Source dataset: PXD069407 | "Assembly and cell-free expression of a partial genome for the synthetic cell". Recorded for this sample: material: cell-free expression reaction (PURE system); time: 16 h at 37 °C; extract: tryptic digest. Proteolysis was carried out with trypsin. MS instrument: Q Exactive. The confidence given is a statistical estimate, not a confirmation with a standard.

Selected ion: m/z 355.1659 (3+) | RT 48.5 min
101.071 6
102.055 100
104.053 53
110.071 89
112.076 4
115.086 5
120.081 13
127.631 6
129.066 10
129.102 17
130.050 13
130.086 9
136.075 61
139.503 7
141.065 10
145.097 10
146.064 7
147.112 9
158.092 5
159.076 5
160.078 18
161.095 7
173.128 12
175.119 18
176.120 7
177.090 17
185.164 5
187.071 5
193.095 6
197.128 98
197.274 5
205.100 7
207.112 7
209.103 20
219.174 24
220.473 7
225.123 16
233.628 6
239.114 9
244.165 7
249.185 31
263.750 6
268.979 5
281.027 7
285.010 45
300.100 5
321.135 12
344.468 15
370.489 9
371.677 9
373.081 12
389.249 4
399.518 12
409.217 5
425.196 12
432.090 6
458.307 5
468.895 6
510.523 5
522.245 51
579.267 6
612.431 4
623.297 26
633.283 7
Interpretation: MTAHTPCFR, probability 0.98
Error: +1.8 ppm
Matched intensity: 27%
Backbone bonds with an ion: 4 of 8
Source protein: Serine--tRNA ligase (serS, P0A8L3)
Precursor neutral mass: 1062.476 Da
Residues whose order the peaks leave open: M1-H4, C7-F8
Fragment annotation:
101.071 6 unknown
102.055 100 unknown
104.053 53 imm(M)
110.071 89 imm(H)
112.076 4 unknown
115.086 5 unknown
120.081 13 imm(F)
127.631 6 unknown
129.066 10 unknown
129.102 17 unknown
130.050 13 unknown
130.086 9 unknown
136.075 61 unknown
139.503 7 unknown
141.065 10 unknown
145.097 10 unknown
146.064 7 unknown
147.112 9 unknown
158.092 5 y1-NH3
159.076 5 unknown
160.078 18 unknown
161.095 7 unknown
173.128 12 unknown
175.119 18 y1
176.120 7 unknown
177.090 17 unknown
185.164 5 unknown
187.071 5 unknown
193.095 6 unknown
197.128 98 unknown
197.274 5 unknown
205.100 7 a2
207.112 7 unknown
209.103 20 unknown
219.174 24 unknown
220.473 7 unknown
225.123 16 unknown
233.628 6 unknown
239.114 9 unknown
244.165 7 unknown
249.185 31 unknown
263.750 6 unknown
268.979 5 unknown
281.027 7 unknown
285.010 45 unknown
300.100 5 unknown
321.135 12 unknown
344.468 15 unknown
370.489 9 unknown
371.677 9 y6-H2O++
373.081 12 unknown
389.249 4 unknown
399.518 12 unknown
409.217 5 unknown
425.196 12 y3
432.090 6 unknown
458.307 5 unknown
468.895 6 unknown
510.523 5 unknown
522.245 51 y4
579.267 6 unknown
612.431 4 unknown
623.297 26 y5
633.283 7 unknown